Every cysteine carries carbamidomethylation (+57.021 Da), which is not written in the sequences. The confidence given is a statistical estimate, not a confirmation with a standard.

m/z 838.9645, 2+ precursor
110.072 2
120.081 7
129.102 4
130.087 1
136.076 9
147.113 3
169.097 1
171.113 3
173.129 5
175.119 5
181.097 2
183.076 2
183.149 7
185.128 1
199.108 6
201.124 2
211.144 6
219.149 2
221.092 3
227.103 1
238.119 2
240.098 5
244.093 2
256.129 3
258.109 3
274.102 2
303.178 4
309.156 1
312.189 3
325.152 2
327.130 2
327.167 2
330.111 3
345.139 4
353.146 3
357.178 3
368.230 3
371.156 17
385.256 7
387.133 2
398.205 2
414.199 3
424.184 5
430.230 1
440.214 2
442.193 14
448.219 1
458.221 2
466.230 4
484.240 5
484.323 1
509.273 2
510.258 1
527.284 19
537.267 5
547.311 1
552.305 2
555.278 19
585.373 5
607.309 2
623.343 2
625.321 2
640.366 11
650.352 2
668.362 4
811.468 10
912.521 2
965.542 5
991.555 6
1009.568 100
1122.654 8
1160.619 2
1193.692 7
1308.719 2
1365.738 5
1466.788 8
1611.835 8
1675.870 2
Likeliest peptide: LPTGDAIPTPETVPLR
Confidence in the match: 99%
Mods: none | Calculated mass: 1675.9145 Da
Fragment ions: 171.113: internal-PT-CO, 173.129: internal-TV-CO, 175.119: y1, 181.097: internal-PT-H2O, 183.149: a2, 185.128: internal-AI, 199.108: internal-PT, 201.124: internal-TV, 211.144: b2, 227.103: internal-PE, 238.119: internal-PTG-H2O, 244.093: internal-GDA, 256.129: internal-PTG, 274.102: internal-TGD, 312.189: b3, 345.139: internal-TGDA, 357.178: internal-GDAI, 368.230: y3-NH3, 371.156: internal-PTGD, 385.256: y3, 442.193: internal-PTGDA, 466.230: b5-H2O, 484.240: b5, 484.323: y4, 527.284: a6, 537.267: b6-H2O, 555.278: b6, 585.373: y5, 625.321: internal-PTPETV, 640.366: a7, 650.352: b7-H2O, 668.362: b7, 811.468: y7, 912.521: y8, 991.555: y9-H2O, 1009.568: y9, 1122.654: y10, 1193.692: y11, 1308.719: y12, 1365.738: y13, 1466.788: y14

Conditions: Organisms in this study: Spodoptera frugiperda and Trichoplusia ni. Sample details: strain: Sf21; material: cells; extract: tryptic peptides, high pH reversed-phase prefractionated; method: MaxQuant Andromeda peak list, HCD FTMS. Proteins were subjected to digestion with trypsin. Note that fragments of known charge are reported as if singly charged.